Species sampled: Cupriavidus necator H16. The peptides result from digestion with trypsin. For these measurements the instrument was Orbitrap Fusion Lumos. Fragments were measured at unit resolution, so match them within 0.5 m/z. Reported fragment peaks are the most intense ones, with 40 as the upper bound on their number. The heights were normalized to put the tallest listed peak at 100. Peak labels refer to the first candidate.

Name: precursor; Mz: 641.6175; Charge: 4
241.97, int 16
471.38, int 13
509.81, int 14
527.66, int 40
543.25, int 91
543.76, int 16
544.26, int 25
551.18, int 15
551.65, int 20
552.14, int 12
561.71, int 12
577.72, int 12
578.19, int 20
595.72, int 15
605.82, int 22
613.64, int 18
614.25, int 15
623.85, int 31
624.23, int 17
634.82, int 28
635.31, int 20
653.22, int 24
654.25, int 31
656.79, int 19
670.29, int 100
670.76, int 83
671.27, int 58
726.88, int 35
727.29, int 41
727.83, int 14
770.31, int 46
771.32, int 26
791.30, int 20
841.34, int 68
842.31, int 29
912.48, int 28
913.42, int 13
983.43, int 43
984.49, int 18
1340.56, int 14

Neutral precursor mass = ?
It comes to 2562.441 Da, via (m/z − 1.00728) × 4.

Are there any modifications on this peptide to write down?
Negative.

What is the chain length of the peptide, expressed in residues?
It has 25 residues.

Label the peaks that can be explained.
y5 543.25, y6 +Q 671.27, y7 +V 770.31, y8 +A 841.34, y9 +A 912.48, y10 +A 983.43, b11(2+) 578.19, b12(2+) +L 634.82, b13(2+) +A 670.29, b14(2+) +I 727.29, b15(2+) +Q 791.30, b15(3+) 527.66, y6-H2O 653.22, y6-NH3 654.25, y7 13C 771.32, y8 13C 842.31, y10 13C 984.49

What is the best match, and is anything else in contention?
KALSAKDAQELLAIQAAAVQPVAEK, probability 0.99

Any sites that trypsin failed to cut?
Missed cleavages: 2; C-terminal to K1 and K6.

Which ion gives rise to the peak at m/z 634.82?
The peak at m/z 634.82 is b12(2+): the first 12 residues (KALSAKDAQELL), charge 2+.

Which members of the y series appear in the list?
y5, y6, y7, y8, y9 and y10.

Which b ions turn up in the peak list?
b11, b12, b13, b14 and b15.